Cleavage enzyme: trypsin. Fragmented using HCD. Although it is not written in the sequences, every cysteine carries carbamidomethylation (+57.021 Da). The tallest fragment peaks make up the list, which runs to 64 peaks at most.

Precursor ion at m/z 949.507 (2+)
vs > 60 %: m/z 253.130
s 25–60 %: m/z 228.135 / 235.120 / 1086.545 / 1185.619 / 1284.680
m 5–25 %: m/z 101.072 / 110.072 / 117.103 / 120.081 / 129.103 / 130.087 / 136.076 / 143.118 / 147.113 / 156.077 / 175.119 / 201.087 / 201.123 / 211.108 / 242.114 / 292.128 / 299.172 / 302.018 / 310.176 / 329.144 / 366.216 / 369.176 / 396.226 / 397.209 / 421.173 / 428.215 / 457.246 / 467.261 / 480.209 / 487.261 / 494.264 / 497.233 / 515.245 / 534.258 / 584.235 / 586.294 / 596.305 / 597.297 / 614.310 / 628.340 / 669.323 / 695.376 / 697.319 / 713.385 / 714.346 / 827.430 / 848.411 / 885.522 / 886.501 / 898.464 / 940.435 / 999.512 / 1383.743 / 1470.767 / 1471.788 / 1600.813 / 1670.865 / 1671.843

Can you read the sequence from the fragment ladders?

The precursor sits at m/z 949.507 with charge 2+, so the neutral mass is 1896.999 Da.

The y series is read from the C-terminus and starts from water plus a proton (19.018):
y1 147.113: +128.095 = K
y2 310.176: +163.063 = Y
y3 457.246: +147.070 = F
y4 586.294: +129.048 = E
y5 714.346: +128.052 = Q
y6 827.430: +113.084 = L/I
y7 898.464: +71.034 = A
y8 999.512: +101.048 = T
y9 1086.545: +87.033 = S
y10 1185.619: +99.074 = V
y11 1284.680: +99.061 = V
y12 1383.743: +99.063 = V
y13 1470.767: +87.024 = S
y15 1670.865: +200.098 = perhaps A + E, or L/I + S, or T + V (order unknown)
What is left from the last y ion to MH+: 227.14 = perhaps A + R, or L/I + N, or Q + V (order unknown)

Reading from the N-terminal end, the b series starts at a proton (1.007):
b2 228.135: +227.128 = perhaps A + R, or L/I + N, or Q + V (order unknown)
b3 299.172: +71.037 = A
b4 428.215: +129.043 = E
b5 515.245: +87.030 = S
b6 614.310: +99.065 = V
b7 713.385: +99.075 = V

From these steps alone: {227.128}AESVVVSTALQEFYK. Any L could be I.

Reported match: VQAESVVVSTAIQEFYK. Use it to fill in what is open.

227.128 Da is VQ, whose residues add up to 227.127.
Its calculated mass is 1896.983 Da, and the precursor gives 1896.999.

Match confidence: fairly confident
Interpreted peaks:
147.113	y1
310.176	y2
457.246	y3
586.294	y4
714.346	y5
827.430	y6
898.464	y7
999.512	y8
1086.545	y9
1185.619	y10
1284.680	y11
1383.743	y12
1470.767	y13
1670.865	y15
228.135	b2
299.172	b3
428.215	b4
515.245	b5
614.310	b6
713.385	b7
129.103	y1-H2O
130.087	y1-NH3
697.319	y5-NH3
211.108	b2-NH3
497.233	b5-H2O
596.305	b6-H2O
597.297	b6-NH3
695.376	b7-H2O
201.087	AE internal
329.144	QAE internal
101.072	imm(Q)
120.081	imm(F)
136.076	imm(Y)